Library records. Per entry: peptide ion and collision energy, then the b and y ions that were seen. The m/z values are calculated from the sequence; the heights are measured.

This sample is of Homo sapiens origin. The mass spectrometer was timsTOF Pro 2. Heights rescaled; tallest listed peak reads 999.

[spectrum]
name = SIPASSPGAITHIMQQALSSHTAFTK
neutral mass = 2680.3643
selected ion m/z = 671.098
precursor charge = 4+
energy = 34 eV
m/z | intensity | assignment
:--- | :--- | :---
248.16 | 999 | y2
369.21 | 612 | b4
395.23 | 865 | y3
560.29 | 763 | b12(2+)
567.31 | 585 | y5
725.36 | 768 | y13(2+)
746.38 | 660 | b15(2+)
781.90 | 601 | y14(2+)
850.43 | 795 | y15(2+)
878.44 | 226 | y8
991.52 | 671 | y9
993.02 | 693 | y18(2+)
1062.56 | 854 | y10
1070.05 | 709 | y20(2+)

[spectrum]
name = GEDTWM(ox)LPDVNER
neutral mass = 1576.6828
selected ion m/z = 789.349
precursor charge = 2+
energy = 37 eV
m/z | intensity | assignment
:--- | :--- | :---
403.15 | 114 | b4
418.20 | 884 | y3
632.30 | 999 | y5
729.35 | 724 | y6
849.34 | 503 | b7
989.47 | 587 | y8
1175.55 | 374 | y9

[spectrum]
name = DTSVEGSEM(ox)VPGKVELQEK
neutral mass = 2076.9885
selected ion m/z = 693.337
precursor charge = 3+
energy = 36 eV
m/z | intensity | assignment
:--- | :--- | :---
403.18 | 666 | b4
404.21 | 148 | y3
437.26 | 919 | y7(2+)
465.77 | 702 | y8(2+)
514.29 | 999 | y9(2+)
532.22 | 654 | b5
637.34 | 762 | y11(2+)
646.34 | 441 | y5
676.28 | 421 | b7
745.38 | 690 | y13(2+)
745.41 | 345 | y6
773.89 | 734 | y14(2+)
781.36 | 381 | b15(2+)
838.41 | 674 | y15(2+)
887.95 | 566 | y16(2+)
931.46 | 453 | y17(2+)
966.45 | 185 | b18(2+)
1027.58 | 389 | y9

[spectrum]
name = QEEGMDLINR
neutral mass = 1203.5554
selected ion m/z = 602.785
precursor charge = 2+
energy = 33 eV
m/z | intensity | assignment
:--- | :--- | :---
258.11 | 432 | b2
289.16 | 490 | y2
402.25 | 679 | y3
515.33 | 227 | y4
630.36 | 999 | y5
690.24 | 370 | b6
761.40 | 298 | y6
803.32 | 277 | b7
818.42 | 328 | y7
947.46 | 456 | y8
1030.45 | 119 | b9
1076.50 | 105 | y9

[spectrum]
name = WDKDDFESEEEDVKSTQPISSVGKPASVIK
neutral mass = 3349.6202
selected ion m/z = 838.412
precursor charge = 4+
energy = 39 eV
m/z | intensity | assignment
:--- | :--- | :---
359.27 | 869 | y3
493.31 | 841 | y10(2+)
517.33 | 790 | y5
576.73 | 790 | b9(2+)
614.39 | 519 | y6
641.25 | 694 | b10(2+)
641.89 | 739 | y13(2+)
799.50 | 999 | y8
807.33 | 181 | b6
970.91 | 598 | b16(2+)
985.60 | 852 | y10
1035.58 | 666 | y20(2+)
1072.64 | 536 | y11
1083.46 | 198 | b18(2+)
1152.45 | 672 | b9
1281.49 | 576 | b10

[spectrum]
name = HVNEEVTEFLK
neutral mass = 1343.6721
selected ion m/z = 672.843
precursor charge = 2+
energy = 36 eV
m/z | intensity | assignment
:--- | :--- | :---
407.27 | 528 | y3
480.22 | 999 | b4
536.31 | 421 | y4
609.26 | 861 | b5
637.36 | 672 | y5
708.33 | 716 | b6
938.42 | 798 | b8
994.51 | 390 | y8
1085.49 | 383 | b9
1108.55 | 496 | y9
1198.57 | 829 | b10
1207.62 | 622 | y10

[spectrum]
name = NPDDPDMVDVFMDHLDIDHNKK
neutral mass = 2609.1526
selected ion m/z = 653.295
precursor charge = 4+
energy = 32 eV
m/z | intensity | assignment
:--- | :--- | :---
526.31 | 608 | y4
617.81 | 871 | y10(2+)
641.34 | 360 | y5
654.24 | 278 | b6
756.87 | 999 | y12(2+)
785.28 | 353 | b7
806.40 | 530 | y13(2+)
863.91 | 447 | y14(2+)
884.35 | 360 | b8
913.45 | 443 | y15(2+)
982.53 | 432 | y8
1036.48 | 541 | y17(2+)

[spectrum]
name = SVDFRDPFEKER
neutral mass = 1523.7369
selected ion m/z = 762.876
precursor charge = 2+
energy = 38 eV
m/z | intensity | assignment
:--- | :--- | :---
432.26 | 728 | y3
720.33 | 999 | b6
805.42 | 512 | y6
920.45 | 795 | y7
1093.49 | 409 | b9
1350.63 | 650 | b11

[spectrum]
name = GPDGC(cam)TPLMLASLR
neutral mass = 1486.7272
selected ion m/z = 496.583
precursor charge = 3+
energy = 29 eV
m/z | intensity | assignment
:--- | :--- | :---
375.24 | 247 | y3
446.27 | 866 | y4
450.77 | 931 | y8(2+)
487.16 | 535 | b5
559.36 | 653 | y5
588.21 | 999 | b6
685.26 | 554 | b7
690.40 | 337 | y6
798.35 | 312 | b8
803.48 | 399 | y7
900.53 | 312 | y8
929.39 | 31 | b9